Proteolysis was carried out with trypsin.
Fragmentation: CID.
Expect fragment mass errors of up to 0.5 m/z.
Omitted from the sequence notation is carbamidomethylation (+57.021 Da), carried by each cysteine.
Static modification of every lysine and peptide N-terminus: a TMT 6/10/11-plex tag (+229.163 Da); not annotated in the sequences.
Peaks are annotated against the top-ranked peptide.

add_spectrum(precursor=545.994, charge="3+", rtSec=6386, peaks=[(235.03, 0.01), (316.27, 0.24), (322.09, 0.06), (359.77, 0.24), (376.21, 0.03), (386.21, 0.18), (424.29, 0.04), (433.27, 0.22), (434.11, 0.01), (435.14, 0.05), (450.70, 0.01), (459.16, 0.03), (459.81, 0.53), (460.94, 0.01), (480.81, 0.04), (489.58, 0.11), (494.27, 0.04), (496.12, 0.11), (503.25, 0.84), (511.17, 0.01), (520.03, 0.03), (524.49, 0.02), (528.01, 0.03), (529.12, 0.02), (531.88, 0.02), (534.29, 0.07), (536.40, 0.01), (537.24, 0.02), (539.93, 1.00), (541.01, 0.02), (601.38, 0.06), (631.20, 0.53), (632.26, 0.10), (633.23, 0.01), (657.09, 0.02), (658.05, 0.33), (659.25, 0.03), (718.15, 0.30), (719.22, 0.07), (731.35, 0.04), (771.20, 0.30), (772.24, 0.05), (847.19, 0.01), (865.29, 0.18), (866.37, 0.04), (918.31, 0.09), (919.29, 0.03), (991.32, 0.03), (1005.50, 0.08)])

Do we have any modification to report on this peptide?
No modifications to list.

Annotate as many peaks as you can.
322.09 is y2 | 435.14 is y3 | 534.29 is y4 | 631.20 is y5 | 316.27 is y5^2+ | 718.15 is y6 | 359.77 is y6^2+ | 865.29 is y7 | 433.27 is y7^2+ | 489.58 is y8^2+ | 771.20 is b5 | 386.21 is b5^2+ | 918.31 is b6 | 459.81 is b6^2+ | 1005.50 is b7 | 503.25 is b7^2+ | 601.38 is b9^2+ | 731.35 is b11^2+ | 494.27 is b7-H2O^2+ | 658.05 is b10^2+ or b4 | 539.93 is precursor-H2O^3+ | 632.26 is y5 isotope | 719.22 is y6 isotope | 772.24 is b5 isotope | 866.37 is y7 isotope | 919.29 is b6 isotope

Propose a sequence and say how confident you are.
VLSEIFSPVLFR [near certain, 99%]